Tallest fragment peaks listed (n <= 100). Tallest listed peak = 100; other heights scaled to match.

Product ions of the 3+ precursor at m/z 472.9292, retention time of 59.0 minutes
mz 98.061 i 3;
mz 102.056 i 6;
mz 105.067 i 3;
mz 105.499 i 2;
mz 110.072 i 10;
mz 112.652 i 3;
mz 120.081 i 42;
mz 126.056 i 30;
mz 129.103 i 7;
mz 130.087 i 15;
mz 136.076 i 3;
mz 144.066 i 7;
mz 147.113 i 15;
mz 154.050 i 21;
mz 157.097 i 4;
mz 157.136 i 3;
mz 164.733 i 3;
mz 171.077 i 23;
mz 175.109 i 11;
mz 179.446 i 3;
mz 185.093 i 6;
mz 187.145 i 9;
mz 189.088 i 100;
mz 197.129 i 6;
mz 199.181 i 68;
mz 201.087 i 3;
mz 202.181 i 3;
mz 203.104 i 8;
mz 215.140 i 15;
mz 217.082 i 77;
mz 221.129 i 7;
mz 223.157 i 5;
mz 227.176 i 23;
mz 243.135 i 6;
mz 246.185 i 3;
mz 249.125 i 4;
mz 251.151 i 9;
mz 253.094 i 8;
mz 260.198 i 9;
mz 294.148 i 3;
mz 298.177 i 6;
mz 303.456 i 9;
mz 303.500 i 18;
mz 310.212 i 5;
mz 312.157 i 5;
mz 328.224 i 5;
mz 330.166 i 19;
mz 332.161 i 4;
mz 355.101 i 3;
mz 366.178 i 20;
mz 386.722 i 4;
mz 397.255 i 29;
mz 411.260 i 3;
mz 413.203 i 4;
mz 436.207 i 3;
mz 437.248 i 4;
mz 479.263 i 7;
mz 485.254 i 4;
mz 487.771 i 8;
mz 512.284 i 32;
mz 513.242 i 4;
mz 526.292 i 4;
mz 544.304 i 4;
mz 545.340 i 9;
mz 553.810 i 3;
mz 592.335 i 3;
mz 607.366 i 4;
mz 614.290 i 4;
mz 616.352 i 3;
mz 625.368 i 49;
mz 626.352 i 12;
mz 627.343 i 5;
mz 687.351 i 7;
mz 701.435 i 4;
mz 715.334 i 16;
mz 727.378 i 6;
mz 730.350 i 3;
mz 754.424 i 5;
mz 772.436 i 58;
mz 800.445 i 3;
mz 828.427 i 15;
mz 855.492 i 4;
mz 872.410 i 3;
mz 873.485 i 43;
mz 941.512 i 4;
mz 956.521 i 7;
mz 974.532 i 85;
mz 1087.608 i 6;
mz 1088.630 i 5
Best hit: SELITTFLDHIK, probability 99%
PTMs: none | Formula: C65H105N15O20 | Theoretical neutral mass: 1415.7660 Da | Error: -0.2 ppm | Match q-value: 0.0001 | Precursor neutral mass: 1415.766 Da
Assigned peaks:
189.088  a(2)
974.532  y(8)
217.082  b(2)
199.181  int LI-CO
772.436  y(6)
625.368  y(5)
873.485  y(7)
120.081  Imm-F
512.284  y(4)
397.255  y(3)
227.176  int LI
366.178  int LDH
330.166  b(3)
215.140  int IT
147.113  y(1)
130.087  y(1)-NH3
175.109  int TT-CO
110.072  Imm-H
251.151  int HI
260.198  y(2)
187.145  int IT-CO
203.104  int TT
253.094  int DH
487.771  y(8)(2+)
221.129  int TF-CO
479.263  int LDHI
129.103  y(1)-H2O
956.521  y(8)-H2O
185.093  int TT-H2O
197.129  int IT-H2O
1087.608  y(9)
102.056  Imm-E
243.135  int EL
312.157  b(3)-H2O
328.224  int LIT
223.157  int HI-CO
310.212  int LIT-H2O
754.424  y(6)-H2O
386.722  y(6)(2+)
437.248  y(7)(2+)
544.304  b(5)
526.292  b(5)-H2O
249.125  int TF
592.335  y(10)-NH3(2+)

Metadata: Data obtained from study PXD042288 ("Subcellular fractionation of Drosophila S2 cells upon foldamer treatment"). organism=Drosophila melanogaster. Experimental condition: material: cultured cells; medium: Schneider's Drosophila medium; time: 48 h. The peptides result from digestion with trypsin. How were the spectra acquired? On Q Exactive HF, using HCD.